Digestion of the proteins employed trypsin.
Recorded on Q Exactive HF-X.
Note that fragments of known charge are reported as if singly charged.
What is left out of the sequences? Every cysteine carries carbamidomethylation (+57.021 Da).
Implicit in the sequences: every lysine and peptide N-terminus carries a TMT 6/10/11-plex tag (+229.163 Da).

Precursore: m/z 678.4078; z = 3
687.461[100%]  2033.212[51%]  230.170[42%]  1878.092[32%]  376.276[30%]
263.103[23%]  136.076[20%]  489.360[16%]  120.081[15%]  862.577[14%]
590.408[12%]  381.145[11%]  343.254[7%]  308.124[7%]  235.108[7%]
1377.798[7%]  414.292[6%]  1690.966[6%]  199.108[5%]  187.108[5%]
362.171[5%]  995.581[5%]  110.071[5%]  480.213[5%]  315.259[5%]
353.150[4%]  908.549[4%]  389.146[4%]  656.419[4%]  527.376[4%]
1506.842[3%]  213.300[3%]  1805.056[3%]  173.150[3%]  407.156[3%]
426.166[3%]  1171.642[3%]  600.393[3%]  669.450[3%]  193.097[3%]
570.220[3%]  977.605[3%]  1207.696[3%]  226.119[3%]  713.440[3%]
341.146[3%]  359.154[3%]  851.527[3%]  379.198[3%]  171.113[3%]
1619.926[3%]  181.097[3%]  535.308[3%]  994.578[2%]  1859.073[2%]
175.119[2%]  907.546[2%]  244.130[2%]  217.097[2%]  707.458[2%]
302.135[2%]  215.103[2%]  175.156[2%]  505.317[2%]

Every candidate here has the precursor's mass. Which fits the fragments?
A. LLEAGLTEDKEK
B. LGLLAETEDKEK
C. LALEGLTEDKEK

The answer is LALEGLTEDKEK, option C. Tally of matched b and y ions: 11 for A, 8 for B and 15 for C.

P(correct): 0.99
Ion assignments: 2033.212: parent | 230.170: tag ion | 376.276: y1 | 862.577: y3 | 343.254: b1 | 1377.798: y8 | 414.292: b2 | 1690.966: y11 | 315.259: a1 | 656.419: b4 | 527.376: b3 | 1506.842: y9 | 1171.642: b9 | 977.605: y4 | 1207.696: y6 | 713.440: b5 | 1619.926: y10 | 505.317: y2